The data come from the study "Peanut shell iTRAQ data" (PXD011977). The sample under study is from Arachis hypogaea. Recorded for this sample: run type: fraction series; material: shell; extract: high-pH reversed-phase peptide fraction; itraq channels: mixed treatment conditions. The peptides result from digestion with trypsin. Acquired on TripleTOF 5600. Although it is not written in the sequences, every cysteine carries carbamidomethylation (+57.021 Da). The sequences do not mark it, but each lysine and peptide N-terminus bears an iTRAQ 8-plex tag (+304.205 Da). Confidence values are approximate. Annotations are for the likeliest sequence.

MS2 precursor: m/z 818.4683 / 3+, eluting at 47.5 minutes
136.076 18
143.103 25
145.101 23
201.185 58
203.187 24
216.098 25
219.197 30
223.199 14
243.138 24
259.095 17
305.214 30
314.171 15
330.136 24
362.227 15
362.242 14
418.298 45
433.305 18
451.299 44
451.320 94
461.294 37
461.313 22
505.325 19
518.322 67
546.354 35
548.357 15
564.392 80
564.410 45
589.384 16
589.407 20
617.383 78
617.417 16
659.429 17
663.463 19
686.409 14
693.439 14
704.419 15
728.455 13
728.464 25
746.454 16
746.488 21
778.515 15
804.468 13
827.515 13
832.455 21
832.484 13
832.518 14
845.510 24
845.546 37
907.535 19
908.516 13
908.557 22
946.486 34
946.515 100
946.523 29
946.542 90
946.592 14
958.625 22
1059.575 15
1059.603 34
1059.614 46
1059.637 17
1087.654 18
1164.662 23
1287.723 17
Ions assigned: y1 +K 451.320, y2 +L 564.410, y3 +V 663.463, y5 +ED 907.535, y8 +GSL 1164.662, b1 +G 362.227, b2 +V 461.294, b3 +G 518.322, b4 +V 617.383, b5 +S 704.419, b6 +Q 832.484, b7 +N 946.523, b8 +I 1059.614, b5-H2O 686.409, a2 433.305, intact tag 305.214
Sequence: GVGVSQNIMVGSLEDVLK (99%)
PTMs: only the fixed ones
Elemental formula: C93[13C]14H185N27[15N]2O33S
Theoretical neutral mass: 2452.3821 Da
Precursor error: +0.4 ppm
Intensity explained: 31%
Measured neutral mass: 2452.383 Da